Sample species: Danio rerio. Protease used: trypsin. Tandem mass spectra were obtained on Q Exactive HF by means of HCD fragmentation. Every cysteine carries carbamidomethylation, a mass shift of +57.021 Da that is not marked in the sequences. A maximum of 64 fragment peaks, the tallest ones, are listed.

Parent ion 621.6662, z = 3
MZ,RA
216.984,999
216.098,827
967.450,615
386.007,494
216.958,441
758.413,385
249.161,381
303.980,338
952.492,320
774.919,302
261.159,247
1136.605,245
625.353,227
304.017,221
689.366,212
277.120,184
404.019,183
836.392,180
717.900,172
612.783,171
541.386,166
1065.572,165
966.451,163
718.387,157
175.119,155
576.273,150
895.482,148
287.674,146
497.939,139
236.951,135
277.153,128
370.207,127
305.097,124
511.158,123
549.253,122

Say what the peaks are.
175.119: y1 +R, 758.413: y8, 895.482: y9 +H, 952.492: y10 +G, 1065.572: y11 +I, 1136.605: y12 +A, 625.353: y13 2+ +I, 717.900: y16 2+ +GGA, 774.919: y17 2+ +N, 216.098: b2 +TN

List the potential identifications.
TNVNGGAIAIGHPLGASGTR [high, 99%]

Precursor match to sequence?
Against the calculated m/z of 621.6659, the error is +0.5 ppm.

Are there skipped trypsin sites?
Zero missed sites.

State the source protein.
3-ketoacyl-CoA thiolase, mitochondrial (acaa2, Q7ZVG1), residues 341 to 360.